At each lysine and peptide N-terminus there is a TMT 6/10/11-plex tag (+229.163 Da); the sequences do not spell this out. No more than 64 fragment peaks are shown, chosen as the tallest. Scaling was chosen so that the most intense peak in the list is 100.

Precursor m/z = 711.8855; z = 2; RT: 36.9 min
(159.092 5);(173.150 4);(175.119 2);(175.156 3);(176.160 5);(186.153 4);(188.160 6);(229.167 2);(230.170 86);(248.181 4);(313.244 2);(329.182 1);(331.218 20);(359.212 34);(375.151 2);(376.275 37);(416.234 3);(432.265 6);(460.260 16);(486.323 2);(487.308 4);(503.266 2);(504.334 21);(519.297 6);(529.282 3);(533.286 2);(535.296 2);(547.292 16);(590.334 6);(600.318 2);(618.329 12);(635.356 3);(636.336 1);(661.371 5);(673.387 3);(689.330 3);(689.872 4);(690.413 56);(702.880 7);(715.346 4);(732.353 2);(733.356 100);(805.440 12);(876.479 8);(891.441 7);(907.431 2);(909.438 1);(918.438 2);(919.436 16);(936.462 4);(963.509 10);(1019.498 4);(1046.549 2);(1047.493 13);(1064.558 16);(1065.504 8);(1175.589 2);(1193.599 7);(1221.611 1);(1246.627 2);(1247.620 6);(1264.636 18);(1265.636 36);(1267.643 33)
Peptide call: ETSADWQK [99%]
Mods: only the fixed ones
Calculated monoisotopic mass: 1421.7556 Da
Share of listed intensity explained: 75%
Cleavages seen: 7 of 7
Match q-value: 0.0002
Neutral mass: 1421.756 Da
Order not shown by the fragments: none
Peaks accounted for:
(159.092 5) (W immonium);(173.150 4) (unassigned);(175.119 2) (unassigned);(175.156 3) (unassigned);(176.160 5) (unassigned);(186.153 4) (unassigned);(188.160 6) (unassigned);(229.167 2) (unassigned);(230.170 86) (intact tag);(248.181 4) (unassigned);(313.244 2) (unassigned);(329.182 1) (unassigned);(331.218 20) (a1);(359.212 34) (b1);(375.151 2) (TSAD internal);(376.275 37) (y1);(416.234 3) (unassigned);(432.265 6) (a2);(460.260 16) (b2);(486.323 2) (y2-H2O);(487.308 4) (y2-NH3);(503.266 2) (unassigned);(504.334 21) (y2);(519.297 6) (a3);(529.282 3) (b3-H2O);(533.286 2) (unassigned);(535.296 2) (unassigned);(547.292 16) (b3);(590.334 6) (a4);(600.318 2) (b4-H2O);(618.329 12) (b4);(635.356 3) (unassigned);(636.336 1) (unassigned);(661.371 5) (unassigned);(673.387 3) (y3-NH3);(689.330 3) (unassigned);(689.872 4) (unassigned);(690.413 56) (y3);(702.880 7) (precursor-H2O^2);(715.346 4) (b5-H2O);(732.353 2) (unassigned);(733.356 100) (b5);(805.440 12) (y4);(876.479 8) (y5);(891.441 7) (a6);(907.431 2) (unassigned);(909.438 1) (unassigned);(918.438 2) (unassigned);(919.436 16) (b6);(936.462 4) (unassigned);(963.509 10) (y6);(1019.498 4) (a7);(1046.549 2) (y7-H2O);(1047.493 13) (b7);(1064.558 16) (y7);(1065.504 8) (unassigned);(1175.589 2) (unassigned);(1193.599 7) (unassigned);(1221.611 1) (unassigned);(1246.627 2) (unassigned);(1247.620 6) (unassigned);(1264.636 18) (unassigned);(1265.636 36) (unassigned);(1267.643 33) (unassigned)

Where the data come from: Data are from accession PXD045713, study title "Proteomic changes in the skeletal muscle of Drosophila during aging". The sample material stems from Drosophila melanogaster. Recorded for this sample: run type: fraction series; strain: w1118; material: thorax (skeletal muscle), male; mixed conditions: age 1 week and 8 weeks; fraction: 8. The proteins underwent trypsin digestion. MS instrument: Orbitrap Fusion | fragmentation: HCD.